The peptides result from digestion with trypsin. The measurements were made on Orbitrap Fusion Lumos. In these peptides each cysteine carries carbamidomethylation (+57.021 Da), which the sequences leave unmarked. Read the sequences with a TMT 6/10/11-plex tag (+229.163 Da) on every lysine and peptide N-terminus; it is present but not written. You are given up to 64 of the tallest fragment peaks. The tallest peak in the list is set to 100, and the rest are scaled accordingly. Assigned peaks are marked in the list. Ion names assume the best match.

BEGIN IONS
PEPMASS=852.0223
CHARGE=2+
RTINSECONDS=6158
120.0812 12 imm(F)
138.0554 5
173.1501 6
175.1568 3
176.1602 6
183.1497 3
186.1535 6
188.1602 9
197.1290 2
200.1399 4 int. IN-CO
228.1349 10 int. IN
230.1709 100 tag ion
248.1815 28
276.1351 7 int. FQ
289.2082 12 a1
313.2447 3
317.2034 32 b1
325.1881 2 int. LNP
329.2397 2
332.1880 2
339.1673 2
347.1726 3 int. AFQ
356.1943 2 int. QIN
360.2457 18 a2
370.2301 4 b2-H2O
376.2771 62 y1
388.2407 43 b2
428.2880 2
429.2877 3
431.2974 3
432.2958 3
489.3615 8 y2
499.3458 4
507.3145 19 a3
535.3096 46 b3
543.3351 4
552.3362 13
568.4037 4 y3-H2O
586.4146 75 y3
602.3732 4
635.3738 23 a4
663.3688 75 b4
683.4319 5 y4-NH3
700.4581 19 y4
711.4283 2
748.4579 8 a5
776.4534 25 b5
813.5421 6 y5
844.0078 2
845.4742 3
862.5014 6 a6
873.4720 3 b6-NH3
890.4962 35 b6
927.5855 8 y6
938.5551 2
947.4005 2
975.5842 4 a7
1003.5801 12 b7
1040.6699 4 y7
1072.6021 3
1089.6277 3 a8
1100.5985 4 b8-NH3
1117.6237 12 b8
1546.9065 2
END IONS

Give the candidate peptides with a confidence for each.
SAFQINLNPLK - confident

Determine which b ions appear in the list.
b1, b2, b3, b4, b5, b6, b7 and b8.

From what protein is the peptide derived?
Synaptophysin-like protein 1 (Sypl1, O09117), residues 20 to 30.